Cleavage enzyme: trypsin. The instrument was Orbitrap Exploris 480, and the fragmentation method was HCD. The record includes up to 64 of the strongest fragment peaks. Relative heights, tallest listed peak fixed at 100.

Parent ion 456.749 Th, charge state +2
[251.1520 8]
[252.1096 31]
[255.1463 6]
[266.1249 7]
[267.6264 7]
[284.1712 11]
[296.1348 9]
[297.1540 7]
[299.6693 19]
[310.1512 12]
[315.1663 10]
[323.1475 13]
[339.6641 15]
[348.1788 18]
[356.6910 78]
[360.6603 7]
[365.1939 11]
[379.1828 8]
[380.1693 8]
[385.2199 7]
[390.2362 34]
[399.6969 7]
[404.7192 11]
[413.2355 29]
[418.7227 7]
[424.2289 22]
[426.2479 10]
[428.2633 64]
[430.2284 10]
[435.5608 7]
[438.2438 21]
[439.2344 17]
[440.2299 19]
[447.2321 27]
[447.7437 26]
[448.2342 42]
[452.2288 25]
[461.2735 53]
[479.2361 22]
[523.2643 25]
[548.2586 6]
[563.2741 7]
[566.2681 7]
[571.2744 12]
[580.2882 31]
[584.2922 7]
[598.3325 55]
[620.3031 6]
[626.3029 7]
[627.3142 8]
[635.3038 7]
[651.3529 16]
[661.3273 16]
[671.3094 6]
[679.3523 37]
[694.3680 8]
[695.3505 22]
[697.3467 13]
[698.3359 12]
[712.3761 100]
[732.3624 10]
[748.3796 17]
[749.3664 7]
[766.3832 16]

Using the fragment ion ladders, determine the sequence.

The neutral mass of the precursor (m/z 456.749, 2+) is 911.483 Da.

y ions read from the C-terminal end; the starting point is water plus a proton (19.018):
y 390.2362: +371.2184 = a gap that this step does not resolve
y 461.2735: +71.0373 = A
y 598.3325: +137.0590 = H
y 712.3761: +114.0436 = N
Last y ion to MH+: 200.11 = a gap that may be L/I + S, or T + V (this step gives no order)

Take a proton (1.007) as the start and read the b series from the N-terminus:
b 315.1663: +314.1590 = a gap that may be K + W (this step gives no order)
b 452.2288: +137.0625 = H
b 523.2643: +71.0355 = A
b 580.2882: +57.0239 = G
b 679.3523: +99.0641 = V
b 766.3832: +87.0309 = S
Between the last b ion and the whole peptide (MH+ - H2O): 128.10 = K

These singly charged ions give only part of the sequence: {200.11}NHAGVSK.

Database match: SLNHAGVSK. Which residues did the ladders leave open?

200.11 Da is SL, whose residues add up to 200.116.
Calculated mass 911.482 Da; observed 911.483 Da.

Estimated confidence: confident, 99%
Labelled peaks:
- 390.2362: y4+
- 461.2735: y5+
- 598.3325: y6+
- 299.6693: y6++
- 712.3761: y7+
- 356.6910: y7++
- 413.2355: y8++
- 315.1663: b3+
- 452.2288: b4+
- 523.2643: b5+
- 580.2882: b6+
- 679.3523: b7+
- 766.3832: b8+
- 694.3680: y7-H2O+
- 695.3505: y7-NH3+
- 348.1788: y7-NH3++
- 404.7192: y8-NH3++
- 297.1540: b3-H2O+
- 748.3796: b8-H2O+
- 749.3664: b8-NH3+
- 424.2289: a4+
- 447.7437: parent-H2O++
- 448.2342: parent-NH3++
- 252.1096: internal NH
- 266.1249: internal HAG
- 323.1475: internal NHA
- 365.1939: internal LNH
- 380.1693: internal NHAG